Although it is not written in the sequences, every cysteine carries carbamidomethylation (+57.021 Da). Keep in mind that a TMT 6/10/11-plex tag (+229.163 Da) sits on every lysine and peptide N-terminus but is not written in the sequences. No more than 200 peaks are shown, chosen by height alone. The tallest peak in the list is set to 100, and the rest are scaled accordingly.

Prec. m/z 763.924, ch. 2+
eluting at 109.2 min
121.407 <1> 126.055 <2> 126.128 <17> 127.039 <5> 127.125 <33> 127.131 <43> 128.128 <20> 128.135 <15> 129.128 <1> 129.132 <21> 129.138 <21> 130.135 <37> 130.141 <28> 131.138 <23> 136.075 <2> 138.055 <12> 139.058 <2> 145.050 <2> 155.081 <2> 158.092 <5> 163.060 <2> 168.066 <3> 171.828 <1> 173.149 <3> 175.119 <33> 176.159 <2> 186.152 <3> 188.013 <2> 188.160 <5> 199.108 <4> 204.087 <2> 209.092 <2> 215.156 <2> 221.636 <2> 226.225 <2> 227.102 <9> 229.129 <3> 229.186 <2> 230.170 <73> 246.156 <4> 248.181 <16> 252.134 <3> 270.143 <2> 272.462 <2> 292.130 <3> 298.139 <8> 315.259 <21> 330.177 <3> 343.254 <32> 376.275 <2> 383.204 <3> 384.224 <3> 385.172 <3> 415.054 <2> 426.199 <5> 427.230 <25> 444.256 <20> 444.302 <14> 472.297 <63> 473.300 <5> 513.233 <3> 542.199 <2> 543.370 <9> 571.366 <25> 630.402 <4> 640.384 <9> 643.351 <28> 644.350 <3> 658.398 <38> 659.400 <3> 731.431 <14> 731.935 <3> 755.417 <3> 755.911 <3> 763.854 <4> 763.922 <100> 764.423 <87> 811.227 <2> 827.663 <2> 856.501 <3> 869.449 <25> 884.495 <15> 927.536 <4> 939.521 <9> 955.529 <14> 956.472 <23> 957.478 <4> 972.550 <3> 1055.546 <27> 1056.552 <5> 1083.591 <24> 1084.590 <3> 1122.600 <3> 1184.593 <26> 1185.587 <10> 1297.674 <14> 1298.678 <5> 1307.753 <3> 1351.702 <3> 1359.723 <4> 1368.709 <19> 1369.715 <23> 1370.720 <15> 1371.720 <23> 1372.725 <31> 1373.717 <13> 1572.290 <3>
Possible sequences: {"LEVSPEAQPTAR": "99%"}
Monoisotopic mass: 1525.8303 Da | Matched intensity: 79% | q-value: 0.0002 | Protein: Rab11 family-interacting protein 1 (RAB11FIP1, Q6WKZ4) | Neutral mass: 1525.833 Da | Residues the ladder does not order: P5-E6, P9-T10
Peak assignments:
reporter	126.13
reporter	127.13
reporter	127.13
reporter	128.13
reporter	128.14
reporter	129.13
reporter	129.13
reporter	129.14
reporter	130.14
reporter	130.14
reporter	131.14
y1-NH3	158.09
y1	175.12
int. PT	199.11
int. PE-H2O	209.09
int. PE	227.10
y2-NH3	229.13
whole tag	230.17
y2	246.16
int. PTA-H2O	252.13
int. PTA	270.14
int. PEA	298.14
a1	315.26
y3-NH3	330.18
b1	343.25
int. SPEA	385.17
int. PEAQ	426.20
y4-NH3	427.23
y4	444.26
a2	444.30
b2	472.30
b2 isotope	473.30
a3	543.37
b3	571.37
a4	630.40
b4-H2O	640.38
y6	643.35
y6 isotope	644.35
b4	658.40
b4 isotope	659.40
precursor-NH3^2	755.42
precursor^2	763.92
precursor^2 isotope	764.42
a6	856.50
y8	869.45
b6	884.50
a7	927.54
b7	955.53
y9	956.47
y9 isotope	957.48
y10	1055.55
y10 isotope	1056.55
b8	1083.59
b8 isotope	1084.59
y11	1184.59
y11 isotope	1185.59

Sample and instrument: Taxon: Homo sapiens. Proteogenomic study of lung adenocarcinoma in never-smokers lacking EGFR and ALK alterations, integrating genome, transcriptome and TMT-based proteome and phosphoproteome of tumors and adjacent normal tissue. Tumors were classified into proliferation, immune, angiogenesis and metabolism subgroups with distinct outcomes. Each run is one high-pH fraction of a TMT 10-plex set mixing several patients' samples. Sample details: material: lung tissue; clinical group: never-smoker lung adenocarcinoma without EGFR or ALK alteration; extract: tryptic peptides, high-pH reversed-phase fraction, global proteome; fraction: 4. The protein sample was treated with trypsin for digestion. Measured on Q Exactive (HCD).